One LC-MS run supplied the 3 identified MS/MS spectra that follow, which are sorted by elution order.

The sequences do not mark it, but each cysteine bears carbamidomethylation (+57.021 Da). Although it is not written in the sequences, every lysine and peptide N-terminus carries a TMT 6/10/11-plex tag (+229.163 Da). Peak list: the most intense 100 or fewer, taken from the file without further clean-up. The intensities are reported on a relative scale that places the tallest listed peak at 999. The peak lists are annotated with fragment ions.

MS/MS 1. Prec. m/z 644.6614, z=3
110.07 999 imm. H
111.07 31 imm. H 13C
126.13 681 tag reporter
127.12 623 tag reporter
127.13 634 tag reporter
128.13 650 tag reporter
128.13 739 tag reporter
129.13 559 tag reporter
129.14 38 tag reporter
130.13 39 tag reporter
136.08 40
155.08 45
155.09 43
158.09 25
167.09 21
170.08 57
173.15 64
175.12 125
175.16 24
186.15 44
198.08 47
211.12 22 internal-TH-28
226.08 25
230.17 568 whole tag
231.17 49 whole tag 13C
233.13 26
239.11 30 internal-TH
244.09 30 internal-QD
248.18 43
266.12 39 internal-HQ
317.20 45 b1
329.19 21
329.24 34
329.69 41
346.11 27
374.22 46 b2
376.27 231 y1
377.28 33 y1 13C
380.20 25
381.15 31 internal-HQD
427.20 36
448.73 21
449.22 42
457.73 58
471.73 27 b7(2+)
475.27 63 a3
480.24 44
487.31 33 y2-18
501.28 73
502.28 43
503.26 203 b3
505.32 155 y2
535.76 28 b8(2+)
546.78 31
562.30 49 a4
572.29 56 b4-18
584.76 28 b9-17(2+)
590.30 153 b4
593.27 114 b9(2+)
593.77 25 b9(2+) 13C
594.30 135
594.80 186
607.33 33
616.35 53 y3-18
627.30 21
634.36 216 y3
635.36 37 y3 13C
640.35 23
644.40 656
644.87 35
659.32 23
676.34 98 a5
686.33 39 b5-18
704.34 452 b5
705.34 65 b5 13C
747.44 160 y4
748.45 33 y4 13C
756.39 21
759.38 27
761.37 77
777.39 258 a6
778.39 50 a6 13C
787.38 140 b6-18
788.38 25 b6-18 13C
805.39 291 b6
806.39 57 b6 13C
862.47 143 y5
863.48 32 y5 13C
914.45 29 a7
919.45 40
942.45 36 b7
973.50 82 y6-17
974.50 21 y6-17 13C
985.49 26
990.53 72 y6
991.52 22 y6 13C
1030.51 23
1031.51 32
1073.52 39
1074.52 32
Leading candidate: SGESNTHQDIEEK (confidence 99%)
Calculated monoisotopic mass: 1930.9638 Da | Share of listed intensity explained: 79% | Backbone bonds with an ion: 12 of 12 | Taxon: Homo sapiens

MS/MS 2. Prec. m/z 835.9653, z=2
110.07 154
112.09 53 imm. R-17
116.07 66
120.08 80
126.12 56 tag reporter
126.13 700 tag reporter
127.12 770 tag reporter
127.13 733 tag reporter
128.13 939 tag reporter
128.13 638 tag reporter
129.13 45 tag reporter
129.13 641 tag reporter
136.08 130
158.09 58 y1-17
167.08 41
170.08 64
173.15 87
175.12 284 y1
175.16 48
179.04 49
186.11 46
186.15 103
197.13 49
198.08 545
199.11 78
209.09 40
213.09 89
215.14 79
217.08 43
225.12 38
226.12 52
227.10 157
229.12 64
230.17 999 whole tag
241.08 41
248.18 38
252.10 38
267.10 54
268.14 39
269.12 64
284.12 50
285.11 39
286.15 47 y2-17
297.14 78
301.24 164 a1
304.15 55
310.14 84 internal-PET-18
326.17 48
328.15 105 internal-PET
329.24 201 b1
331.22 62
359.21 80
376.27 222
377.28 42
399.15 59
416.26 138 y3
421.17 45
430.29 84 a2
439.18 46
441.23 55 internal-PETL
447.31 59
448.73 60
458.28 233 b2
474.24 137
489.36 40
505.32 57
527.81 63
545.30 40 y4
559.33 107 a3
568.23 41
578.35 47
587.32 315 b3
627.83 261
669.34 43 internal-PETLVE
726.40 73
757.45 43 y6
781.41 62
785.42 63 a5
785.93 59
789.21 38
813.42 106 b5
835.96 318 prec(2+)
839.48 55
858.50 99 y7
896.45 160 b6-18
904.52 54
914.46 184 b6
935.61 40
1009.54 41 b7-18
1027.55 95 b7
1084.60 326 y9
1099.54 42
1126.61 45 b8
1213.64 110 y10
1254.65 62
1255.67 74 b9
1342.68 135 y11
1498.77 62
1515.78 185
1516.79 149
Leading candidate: VEEPETLVELQR (confidence 99%)
Calculated monoisotopic mass: 1669.9090 Da | Share of listed intensity explained: 66% | Backbone bonds with an ion: 9 of 11 | Taxon: Homo sapiens

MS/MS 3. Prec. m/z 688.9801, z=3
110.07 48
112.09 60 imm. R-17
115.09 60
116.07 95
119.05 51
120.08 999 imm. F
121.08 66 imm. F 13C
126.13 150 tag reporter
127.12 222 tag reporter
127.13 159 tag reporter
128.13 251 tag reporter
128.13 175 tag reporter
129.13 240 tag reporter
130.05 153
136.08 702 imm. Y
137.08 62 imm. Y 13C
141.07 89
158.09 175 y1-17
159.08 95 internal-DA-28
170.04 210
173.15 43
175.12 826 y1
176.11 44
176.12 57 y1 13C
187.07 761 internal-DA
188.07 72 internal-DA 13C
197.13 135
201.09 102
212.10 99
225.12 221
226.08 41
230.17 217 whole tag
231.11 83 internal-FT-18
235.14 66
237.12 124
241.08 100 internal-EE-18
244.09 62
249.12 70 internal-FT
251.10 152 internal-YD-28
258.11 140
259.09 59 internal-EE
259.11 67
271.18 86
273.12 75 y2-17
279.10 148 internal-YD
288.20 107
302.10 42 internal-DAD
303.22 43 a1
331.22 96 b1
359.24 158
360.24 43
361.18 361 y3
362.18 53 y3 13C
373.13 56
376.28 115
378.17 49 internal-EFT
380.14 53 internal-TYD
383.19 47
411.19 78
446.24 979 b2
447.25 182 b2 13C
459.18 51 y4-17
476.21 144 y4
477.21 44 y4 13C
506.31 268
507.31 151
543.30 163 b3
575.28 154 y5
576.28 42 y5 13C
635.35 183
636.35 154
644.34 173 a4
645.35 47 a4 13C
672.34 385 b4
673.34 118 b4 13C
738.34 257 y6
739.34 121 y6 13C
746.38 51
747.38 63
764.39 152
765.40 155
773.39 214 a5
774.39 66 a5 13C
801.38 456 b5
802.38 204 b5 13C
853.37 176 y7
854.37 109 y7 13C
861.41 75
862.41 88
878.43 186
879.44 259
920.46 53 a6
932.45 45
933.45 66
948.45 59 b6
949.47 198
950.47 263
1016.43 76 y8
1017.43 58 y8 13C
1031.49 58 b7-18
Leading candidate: TDPEEFTYDYVDADR (confidence 99%)
Calculated monoisotopic mass: 2063.9163 Da | Share of listed intensity explained: 69% | Backbone bonds with an ion: 13 of 14 | Taxon: Homo sapiens

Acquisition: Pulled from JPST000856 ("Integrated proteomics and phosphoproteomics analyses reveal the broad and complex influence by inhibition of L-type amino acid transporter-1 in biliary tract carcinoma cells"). The material is from Homo sapiens. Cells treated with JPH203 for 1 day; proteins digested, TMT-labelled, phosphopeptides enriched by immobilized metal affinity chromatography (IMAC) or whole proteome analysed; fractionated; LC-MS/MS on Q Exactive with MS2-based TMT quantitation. The sample: strain: HuCCT1; material: biliary tract cancer cells; extract: whole proteome. The digestion used trypsin. The mass spectrometer was Q Exactive.